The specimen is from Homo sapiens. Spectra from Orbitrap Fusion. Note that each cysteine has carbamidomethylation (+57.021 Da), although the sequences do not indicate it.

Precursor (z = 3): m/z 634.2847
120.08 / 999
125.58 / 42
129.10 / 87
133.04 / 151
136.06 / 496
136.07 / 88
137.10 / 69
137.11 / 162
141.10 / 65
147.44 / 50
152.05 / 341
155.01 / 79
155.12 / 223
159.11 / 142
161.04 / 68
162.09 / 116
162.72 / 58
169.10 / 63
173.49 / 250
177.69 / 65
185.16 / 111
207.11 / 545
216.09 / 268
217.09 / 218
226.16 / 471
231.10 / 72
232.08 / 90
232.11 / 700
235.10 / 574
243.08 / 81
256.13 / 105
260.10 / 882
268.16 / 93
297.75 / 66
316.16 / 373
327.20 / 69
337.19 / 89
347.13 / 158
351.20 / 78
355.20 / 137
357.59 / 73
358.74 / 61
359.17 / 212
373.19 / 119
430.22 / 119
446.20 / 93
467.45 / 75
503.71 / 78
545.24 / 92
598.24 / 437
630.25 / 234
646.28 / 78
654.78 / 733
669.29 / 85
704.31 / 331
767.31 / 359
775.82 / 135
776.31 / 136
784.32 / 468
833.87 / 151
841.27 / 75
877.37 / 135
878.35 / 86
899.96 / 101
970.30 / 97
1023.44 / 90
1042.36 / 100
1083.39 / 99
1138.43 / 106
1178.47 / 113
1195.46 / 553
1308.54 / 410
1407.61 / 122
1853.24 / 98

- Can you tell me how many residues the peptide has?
  A total of 16 residues.

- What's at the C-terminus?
  Lysine (K)

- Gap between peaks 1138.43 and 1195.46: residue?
  Difference 57.03, in line with glycine (G) (residue mass 57.02).

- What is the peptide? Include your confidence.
  FSVCVLGDQQHCDEAK(+8) - 99%

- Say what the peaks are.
  imm(F) 120.08
imm(C(cam)) 133.04
y1-18 137.11
y1 155.12
y3-18(2+) 169.10
a2 207.11
b2-18 217.09
y2 226.16
internal VC-28 232.11
b2 235.10
internal VC 260.10
b3-18 316.16
y3-18 337.19
internal SVC 347.13
y3 355.20
internal VCV 359.17
internal CVL 373.19
internal SVCV 446.20
y8-17(2+) 503.71
y10(2+) 598.24
y5 630.25
y11-17(2+) 646.28
y11(2+) 654.78
y12(2+) 704.31
y6 767.31
y13-17(2+) 775.82
y13(2+) 784.32
y14(2+) 833.87
y15(2+) 877.37
y7-17 878.35
y8 1023.44
y9 1138.43
y10 1195.46
y11 1308.54
y12 1407.61

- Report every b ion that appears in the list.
  b2.